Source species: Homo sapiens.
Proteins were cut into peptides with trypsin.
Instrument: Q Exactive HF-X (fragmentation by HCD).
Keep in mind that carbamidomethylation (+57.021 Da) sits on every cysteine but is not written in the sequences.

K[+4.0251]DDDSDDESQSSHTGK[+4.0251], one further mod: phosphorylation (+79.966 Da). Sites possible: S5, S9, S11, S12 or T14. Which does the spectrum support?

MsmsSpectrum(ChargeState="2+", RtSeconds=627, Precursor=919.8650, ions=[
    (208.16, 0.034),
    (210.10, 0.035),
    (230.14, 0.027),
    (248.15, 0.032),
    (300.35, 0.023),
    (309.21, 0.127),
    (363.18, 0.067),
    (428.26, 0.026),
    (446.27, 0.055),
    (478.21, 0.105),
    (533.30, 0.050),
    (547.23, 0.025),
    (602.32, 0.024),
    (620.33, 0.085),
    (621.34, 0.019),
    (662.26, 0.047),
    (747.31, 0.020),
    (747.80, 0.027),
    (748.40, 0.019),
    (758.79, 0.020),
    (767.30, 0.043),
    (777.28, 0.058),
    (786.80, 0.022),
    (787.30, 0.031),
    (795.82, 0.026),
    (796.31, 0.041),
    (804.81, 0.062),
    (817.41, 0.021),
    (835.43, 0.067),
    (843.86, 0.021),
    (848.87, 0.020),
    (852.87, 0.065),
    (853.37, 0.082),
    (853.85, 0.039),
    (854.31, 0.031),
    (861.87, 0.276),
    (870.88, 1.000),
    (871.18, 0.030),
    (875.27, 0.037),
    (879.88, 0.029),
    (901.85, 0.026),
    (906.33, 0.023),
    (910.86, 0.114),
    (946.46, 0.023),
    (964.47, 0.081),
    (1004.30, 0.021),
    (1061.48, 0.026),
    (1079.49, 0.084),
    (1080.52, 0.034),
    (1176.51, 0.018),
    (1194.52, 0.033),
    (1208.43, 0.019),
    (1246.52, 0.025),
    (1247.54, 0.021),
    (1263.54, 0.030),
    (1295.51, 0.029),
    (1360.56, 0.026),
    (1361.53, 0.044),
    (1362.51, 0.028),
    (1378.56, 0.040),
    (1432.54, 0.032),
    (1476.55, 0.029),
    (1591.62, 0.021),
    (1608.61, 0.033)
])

S5 fits y8 at 835.43, y9 at 964.47 and y10 at 1079.49; the alternative, S9, fails to. For y6 at 620.33, y9 at 964.47 and y10 at 1079.49, S5 gives a match and placement on S11 gives none. When tested against y6 at 620.33, y9 at 964.47 and y10 at 1079.49, the placement at S5 holds and the placement at S12 does not. K[+4.0251]DDDS[+79.9663]DDESQSSHTGK[+4.0251], with S5 as the site.

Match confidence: 99%
Assigned peaks: 870.88 [precursor-H3PO4^2]; 309.21 [y3]; 910.86 [precursor-H2O^2]; 478.21 [b4]; 620.33 [y6]; 1079.49 [y10]; 964.47 [y9]; 835.43 [y8]; 363.18 [b3]; 804.81 [y15-H3PO4^2]; 777.28 [b7-H3PO4]; 446.27 [y4]; 533.30 [y5]; 662.26 [b6-H3PO4]; 1361.53 [y12]; 767.30 [b14-H3PO4^2]; 1378.56 [y13-H3PO4]; 875.27 [b7]; 208.16 [y2]; 1194.52 [y11]; 1608.61 [y15-H3PO4]; 1432.54 [b13-H3PO4]; 248.15 [b2]; 1263.54 [y12-H3PO4]; 1295.51 [b12-H3PO4]; 1476.55 [y13]; 230.14 [b2-H2O]; 428.26 [y4-H2O]; 1061.48 [y10-H2O]; 547.23 [b5-H3PO4]; 602.32 [y6-H2O]; 946.46 [y9-H2O]; 906.33 [b8-H3PO4]; 1004.30 [b8]; 817.41 [y8-H2O]; 747.31 [y14-H3PO4^2]; 748.40 [y7]; 1176.51 [y11-H2O]